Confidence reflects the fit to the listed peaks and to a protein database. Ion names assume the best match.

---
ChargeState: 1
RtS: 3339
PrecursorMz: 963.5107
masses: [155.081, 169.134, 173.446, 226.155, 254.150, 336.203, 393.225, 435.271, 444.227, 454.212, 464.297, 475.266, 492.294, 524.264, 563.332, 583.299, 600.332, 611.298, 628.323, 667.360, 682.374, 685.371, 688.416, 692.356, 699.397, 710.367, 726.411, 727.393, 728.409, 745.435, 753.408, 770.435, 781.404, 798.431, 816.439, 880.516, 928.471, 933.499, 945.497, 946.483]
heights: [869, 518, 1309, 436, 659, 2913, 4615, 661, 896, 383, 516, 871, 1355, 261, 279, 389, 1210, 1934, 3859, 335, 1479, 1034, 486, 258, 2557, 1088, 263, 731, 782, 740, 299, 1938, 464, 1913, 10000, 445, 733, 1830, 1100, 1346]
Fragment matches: int(GPV) 254.15 | b5-H2O 454.21 | y4-NH3 475.27 | y4 492.29 | a6 600.33 | b6-NH3 611.30 | b6 628.32 | y6 688.42 | a7 699.40 | b7-NH3 710.37 | b7 727.39 | y7-NH3 728.41 | y7 745.44 | a8 770.44 | b8-NH3 781.40 | b8 798.43 | p-H2O 945.50 | p-NH3 946.48
Candidate sequences:
* SMGPVRVAF, 99%
Calculated monoisotopic mass: 962.5008 Da
Mass error: +2.8 ppm
Share of listed intensity explained: 44%
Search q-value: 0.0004

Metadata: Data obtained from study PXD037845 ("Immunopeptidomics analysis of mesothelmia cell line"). Organism(s): Homo sapiens. Data were acquired on peptides that had not been treated with a protease. Instrument of acquisition: Orbitrap Fusion.